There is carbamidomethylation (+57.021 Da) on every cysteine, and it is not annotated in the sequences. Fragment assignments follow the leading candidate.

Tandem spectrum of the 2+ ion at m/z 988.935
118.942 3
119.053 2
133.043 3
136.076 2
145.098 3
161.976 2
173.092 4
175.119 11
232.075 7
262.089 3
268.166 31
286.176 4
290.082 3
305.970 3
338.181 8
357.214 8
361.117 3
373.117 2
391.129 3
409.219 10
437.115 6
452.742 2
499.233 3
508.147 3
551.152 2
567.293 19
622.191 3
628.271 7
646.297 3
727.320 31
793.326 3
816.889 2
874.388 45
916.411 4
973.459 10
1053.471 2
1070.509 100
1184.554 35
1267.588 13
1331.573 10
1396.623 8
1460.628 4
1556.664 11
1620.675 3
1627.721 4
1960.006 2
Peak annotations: 175.119 y1 | 338.181 y2 | 409.219 y3 | 567.293 y5 | 727.320 y6 | 874.388 y7 | 973.459 y8 | 1070.509 y9 | 1184.554 y10 | 1331.573 y11 | 1460.628 y12 | 1620.675 y13 | 173.092 b2 | 286.176 b3 | 357.214 b4 | 793.326 b7 | 1053.471 y9-NH3 | 1267.588 y11-CH4SO | 1556.664 y13-CH4SO | 268.166 b3-H2O | 499.233 b5-H2O | 628.271 b6-H2O | 145.098 a2 | 232.075 internal AC | 290.082 internal CE | 361.117 internal ACE | 373.117 internal EM[Oxidation]N-H2O | 391.129 internal EM[Oxidation]N | 437.115 internal CEM[Oxidation] | 133.043 imm. C(cam) | 136.076 imm. Y
Match: ATIACEM[Oxidation]NPVFCGTAYR (confident, 99%)
Theoretical neutral mass: 1975.8590 Da; Species: Clostridioides difficile; Precursor neutral mass: 1975.855 Da; Order taken from the database: A1-T2, G13-T14

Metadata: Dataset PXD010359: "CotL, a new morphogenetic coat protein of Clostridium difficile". Source organism: Clostridioides difficile 630. Spore protein pellets in 8 M urea/100 mM NH4HCO3, sonicated, reduced (TCEP), alkylated (iodoacetamide), digested with Lys-C then trypsin, C18 desalted; nLC-1000 coupled to Q Exactive HF, DDA. Experimental condition: strain: 630; material: spores; extract: total spore proteins, urea 8 M. The sample was digested using trypsin. The spectra come from Q Exactive HF, and fragmentation was by HCD.